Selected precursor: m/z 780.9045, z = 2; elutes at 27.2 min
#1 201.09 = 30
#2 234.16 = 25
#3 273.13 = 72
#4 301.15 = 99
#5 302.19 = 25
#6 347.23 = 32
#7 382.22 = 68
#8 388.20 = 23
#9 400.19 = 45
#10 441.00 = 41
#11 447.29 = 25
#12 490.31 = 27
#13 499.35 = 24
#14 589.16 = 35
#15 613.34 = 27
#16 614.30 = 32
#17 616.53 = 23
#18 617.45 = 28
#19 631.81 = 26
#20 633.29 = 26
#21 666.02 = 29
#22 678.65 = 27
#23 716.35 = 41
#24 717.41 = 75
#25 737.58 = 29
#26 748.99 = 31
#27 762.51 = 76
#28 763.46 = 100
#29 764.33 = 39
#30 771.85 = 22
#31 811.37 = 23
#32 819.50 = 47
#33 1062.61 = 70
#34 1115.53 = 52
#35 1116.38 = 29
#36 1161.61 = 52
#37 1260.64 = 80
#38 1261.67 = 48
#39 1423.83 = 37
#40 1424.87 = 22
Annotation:
234.16 → y2 +SK
347.23 → y3 +L
819.50 → y8
1062.61 → y10 +NE
1161.61 → y11 +V
1260.64 → y12 +V
1423.83 → y13 +Y
301.15 → b2 +HY
400.19 → b3 +V
499.35 → b4 +V
613.34 → b5 +N
1115.53 → b10
382.22 → b3-H2O
811.37 → b7-H2O
273.13 → a2
771.85 → precursor-H2O++
1116.38 → b10 iso1
1261.67 → y12 iso1
1424.87 → y13 iso1
Hits:
1. HYVVNESSAQVLSK - confident, 99%
Mods: none
Calculated mass: 1559.7944 Da
Mass error: +0.0 ppm
Cleavages seen: 9 of 13
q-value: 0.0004
Order not shown by the fragments: S7-Q10, S13-K14

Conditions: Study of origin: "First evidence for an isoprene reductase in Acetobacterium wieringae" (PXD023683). Recorded for this sample: organism: enrichment culture (Acetobacterium wieringae and Comamonas sp.); material: cells; medium: H2/bicarbonate minimal medium; treatment: no isoprene; time: 10 days. Enzyme: trypsin. Acquisition details: instrument Orbitrap Fusion Lumos, fragmentation HCD. Fragment masses are of low resolution, good to about 0.5 m/z.